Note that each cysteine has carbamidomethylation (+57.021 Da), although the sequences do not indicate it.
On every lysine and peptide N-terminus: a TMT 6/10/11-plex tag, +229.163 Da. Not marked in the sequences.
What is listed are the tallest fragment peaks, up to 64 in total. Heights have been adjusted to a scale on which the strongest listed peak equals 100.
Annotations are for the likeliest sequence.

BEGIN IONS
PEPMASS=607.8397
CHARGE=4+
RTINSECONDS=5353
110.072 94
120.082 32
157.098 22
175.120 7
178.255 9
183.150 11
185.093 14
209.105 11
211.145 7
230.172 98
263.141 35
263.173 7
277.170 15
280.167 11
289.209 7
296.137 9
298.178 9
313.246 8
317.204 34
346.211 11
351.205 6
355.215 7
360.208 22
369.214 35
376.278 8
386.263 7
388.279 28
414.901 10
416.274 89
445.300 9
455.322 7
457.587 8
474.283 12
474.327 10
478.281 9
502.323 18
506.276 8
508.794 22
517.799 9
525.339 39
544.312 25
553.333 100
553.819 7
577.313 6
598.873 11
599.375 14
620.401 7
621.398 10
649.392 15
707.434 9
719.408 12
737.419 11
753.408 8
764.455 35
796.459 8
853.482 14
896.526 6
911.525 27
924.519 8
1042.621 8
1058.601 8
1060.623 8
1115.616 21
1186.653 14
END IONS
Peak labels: 110.072 (immonium H), 120.082 (immonium F), 157.098 (int(PS-CO)), 183.150 (int(PL-CO)), 185.093 (int(PS)), 209.105 (int(AH)), 211.145 (int(PL)), 230.172 (tag ion), 263.141 (y2), 277.170 (b3^2), 280.167 (int(SPL-H2O)), 289.209 (a1), 296.137 (int(SAH)), 298.178 (int(SPL)), 317.204 (b1), 360.208 (b5-H2O^2), 369.214 (b5^2), 388.279 (a2), 414.901 (b10^3), 416.274 (b2), 445.300 (int(SK)), 455.322 (int(KP)), 457.587 (b12^3), 474.283 (b7^2), 502.323 (int(GSK)), 506.276 (int(PLSAH)), 508.794 (b8-H2O^2), 517.799 (b8^2), 525.339 (a3), 544.312 (b9-H2O^2), 553.333 (b3), 577.313 (int(PLSAHA)), 599.375 (int(GSKP)), 620.401 (y3), 649.392 (int(FGSK)), 707.434 (y4), 719.408 (b5-H2O), 737.419 (b5), 764.455 (y5), 911.525 (y6), 1058.601 (y7), 1115.616 (y8), 1186.653 (y9)
Ranked matches:
- SVHPSPLSAHAGFFGSKPF	0.99
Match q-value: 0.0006 | Protein's organism: Desulfitobacterium hafniense | Observed mass: 2427.330 Da | Termini: one end was not made by the enzyme

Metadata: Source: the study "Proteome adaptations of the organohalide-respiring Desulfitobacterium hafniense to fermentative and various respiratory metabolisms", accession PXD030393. The analysed material came from Desulfitobacterium hafniense DCB-2. Experimental condition: strain: DCB-2; material: cells; extract: OFF-Gel peptide fraction; fraction: 12. Protease for the digest: trypsin. Which instrument and fragmentation? Orbitrap Fusion Lumos and HCD.